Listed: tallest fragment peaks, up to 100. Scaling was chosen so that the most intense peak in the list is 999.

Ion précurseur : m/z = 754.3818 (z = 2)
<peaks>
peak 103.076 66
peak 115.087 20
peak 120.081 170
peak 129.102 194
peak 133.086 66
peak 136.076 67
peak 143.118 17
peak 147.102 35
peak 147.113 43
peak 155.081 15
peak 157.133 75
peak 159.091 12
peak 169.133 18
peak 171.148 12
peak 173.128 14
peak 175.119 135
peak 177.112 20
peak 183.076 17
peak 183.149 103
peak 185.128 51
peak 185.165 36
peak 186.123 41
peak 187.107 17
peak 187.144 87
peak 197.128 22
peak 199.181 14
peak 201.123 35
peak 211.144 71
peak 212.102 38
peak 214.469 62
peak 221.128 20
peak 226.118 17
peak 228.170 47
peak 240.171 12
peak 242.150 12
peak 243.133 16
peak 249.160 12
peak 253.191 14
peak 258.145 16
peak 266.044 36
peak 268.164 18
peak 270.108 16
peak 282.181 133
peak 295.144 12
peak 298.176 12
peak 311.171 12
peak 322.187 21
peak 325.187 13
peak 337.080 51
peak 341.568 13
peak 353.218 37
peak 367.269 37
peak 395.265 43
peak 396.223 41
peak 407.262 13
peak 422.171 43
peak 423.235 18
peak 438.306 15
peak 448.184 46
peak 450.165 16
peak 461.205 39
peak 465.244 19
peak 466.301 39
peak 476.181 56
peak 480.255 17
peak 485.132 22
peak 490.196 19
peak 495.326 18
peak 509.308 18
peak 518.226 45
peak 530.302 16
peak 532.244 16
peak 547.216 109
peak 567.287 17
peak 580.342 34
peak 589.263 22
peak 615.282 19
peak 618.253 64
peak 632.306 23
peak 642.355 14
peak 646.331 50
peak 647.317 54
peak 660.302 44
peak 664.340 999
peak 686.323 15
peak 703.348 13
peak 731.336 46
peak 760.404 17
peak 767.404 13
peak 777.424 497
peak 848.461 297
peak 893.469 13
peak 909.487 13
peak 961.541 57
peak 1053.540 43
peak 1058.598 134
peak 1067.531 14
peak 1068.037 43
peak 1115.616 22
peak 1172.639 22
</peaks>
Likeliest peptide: ALC[+47.9847]GGPLALPSGTFR
Confidence in the match: 90%
Other candidates: none found
Chemical formula: C65H106N18O21S
Calculated monoisotopic mass: 1506.7501 Da
Matched intensity: 63%
Bond coverage: 13 of 14
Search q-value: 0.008
Precursor neutral mass: 1506.749 Da
Stretches of unproven order: A1-L2
Fragment assignments: {"imm F": 120.081, "internal GP": 155.081, "a2": 157.133, "y1": 175.119, "internal PL-28": 183.149, "b2": 185.128, "internal PL": 211.144, "internal GGP": 212.102, "internal C[+47.9847]GG": 266.044, "internal GPL": 268.164, "internal PLA": 282.181, "internal LPS": 298.176, "y2": 322.187, "internal GGPL": 325.187, "internal PLAL": 395.265, "a5": 422.171, "y3": 423.235, "b5": 450.165, "y4": 480.255, "b6": 547.216, "y5": 567.287, "a7": 632.306, "y6-18": 646.331, "y6-17": 647.317, "b7": 660.302, "y6": 664.340, "a8": 703.348, "b8": 731.336, "y7-17": 760.404, "y7": 777.424, "y8": 848.461, "y9": 961.541, "y10": 1058.598, "y11": 1115.616, "y12": 1172.639}

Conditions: The proteins underwent trypsin digestion. Recorded on Q Exactive HF.